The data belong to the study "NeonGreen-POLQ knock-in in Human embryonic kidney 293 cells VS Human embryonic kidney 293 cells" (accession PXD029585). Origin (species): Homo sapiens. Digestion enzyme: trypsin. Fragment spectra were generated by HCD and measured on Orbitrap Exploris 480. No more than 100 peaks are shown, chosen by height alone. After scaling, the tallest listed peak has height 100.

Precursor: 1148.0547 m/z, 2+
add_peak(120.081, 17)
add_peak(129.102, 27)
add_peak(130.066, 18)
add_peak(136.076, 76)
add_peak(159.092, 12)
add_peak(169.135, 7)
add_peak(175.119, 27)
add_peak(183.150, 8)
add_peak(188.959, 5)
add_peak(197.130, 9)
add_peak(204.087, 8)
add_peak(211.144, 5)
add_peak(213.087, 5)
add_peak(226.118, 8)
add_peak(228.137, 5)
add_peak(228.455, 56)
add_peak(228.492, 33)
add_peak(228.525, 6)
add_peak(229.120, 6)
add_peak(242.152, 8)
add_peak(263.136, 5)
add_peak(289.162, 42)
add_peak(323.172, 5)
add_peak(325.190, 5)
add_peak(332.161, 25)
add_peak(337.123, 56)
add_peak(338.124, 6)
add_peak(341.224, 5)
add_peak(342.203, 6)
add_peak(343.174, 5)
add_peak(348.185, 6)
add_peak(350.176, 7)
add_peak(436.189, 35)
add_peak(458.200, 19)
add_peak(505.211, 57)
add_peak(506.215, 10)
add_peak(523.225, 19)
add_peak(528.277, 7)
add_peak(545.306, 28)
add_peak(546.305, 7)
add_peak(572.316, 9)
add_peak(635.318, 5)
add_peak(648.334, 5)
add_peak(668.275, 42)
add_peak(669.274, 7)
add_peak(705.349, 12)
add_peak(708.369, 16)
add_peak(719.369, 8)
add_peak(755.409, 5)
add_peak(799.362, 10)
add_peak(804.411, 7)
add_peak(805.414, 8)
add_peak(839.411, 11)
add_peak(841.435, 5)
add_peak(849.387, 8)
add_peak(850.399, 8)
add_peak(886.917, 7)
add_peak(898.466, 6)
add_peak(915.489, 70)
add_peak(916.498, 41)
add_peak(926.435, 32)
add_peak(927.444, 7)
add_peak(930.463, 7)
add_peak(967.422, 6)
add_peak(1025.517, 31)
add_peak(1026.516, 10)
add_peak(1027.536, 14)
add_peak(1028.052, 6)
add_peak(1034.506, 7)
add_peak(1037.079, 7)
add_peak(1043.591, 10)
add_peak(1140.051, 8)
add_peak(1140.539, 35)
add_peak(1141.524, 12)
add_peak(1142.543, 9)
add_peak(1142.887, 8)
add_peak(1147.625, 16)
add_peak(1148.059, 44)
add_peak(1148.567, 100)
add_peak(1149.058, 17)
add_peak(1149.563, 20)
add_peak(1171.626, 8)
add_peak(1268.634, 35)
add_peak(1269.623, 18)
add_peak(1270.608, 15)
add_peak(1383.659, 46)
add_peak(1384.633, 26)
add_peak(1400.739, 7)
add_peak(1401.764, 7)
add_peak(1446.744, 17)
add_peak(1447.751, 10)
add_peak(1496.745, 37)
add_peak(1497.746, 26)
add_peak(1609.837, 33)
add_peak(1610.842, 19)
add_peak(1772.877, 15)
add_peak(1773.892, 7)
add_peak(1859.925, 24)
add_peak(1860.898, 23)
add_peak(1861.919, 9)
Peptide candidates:
1. [+42.0106]-MYVSYLLDKDVSMYPSSVR	0.99
Formula: C103H159N23O32S2
Calculated monoisotopic mass: 2294.0963 Da
Share of listed intensity explained: 56%
Bonds covered: 14 of 18
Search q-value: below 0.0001
Source protein: Homeobox protein CDX-2 (CDX2, Q99626)
Protein positions: 1-19
Taxon: Homo sapiens
Precursor neutral mass: 2294.095 Da
Residues whose order the peaks leave open: M1-Y2, P15-V18
Interpreted peaks: y1 at 175.119, y5 at 545.306, y6 at 708.369, y7 at 839.411, y8 at 926.435, y9 at 1025.517, y10 at 1140.539, y11 at 1268.634, y12 at 1383.659, y13 at 1496.745, y14 at 1609.837, y14++ at 805.414, y15 at 1772.877, y16 at 1859.925, y16++ at 930.463, b2 at 337.123, b3 at 436.189, b4 at 523.225, b6 at 799.362, b10 at 1270.608, y5-NH3 at 528.277, b4-H2O at 505.211, b5-H2O at 668.275, p++ at 1148.059, internal LD at 229.120, internal LLD at 342.203, imm. Y at 136.076, b2 M+1 at 338.124, b4-H2O M+1 at 506.215, y5 M+1 at 546.305, b5-H2O M+1 at 669.274, y8 M+1 at 927.444, y9 M+1 at 1026.516, p++ M+1 at 1148.567, p++ M+2 at 1149.058, p++ M+3 at 1149.563, y13 M+1 at 1497.746, y14 M+1 at 1610.842, y15 M+1 at 1773.892
Probable co-eluting peptide: RGEDLFMCMDIQLVEALCGFQKPISTLDNR/3 at m/z 1148.23, with y2 at 289.162, b3 at 343.174, b4 at 458.200, y6 at 705.349, y8 at 915.489, y9 at 1043.591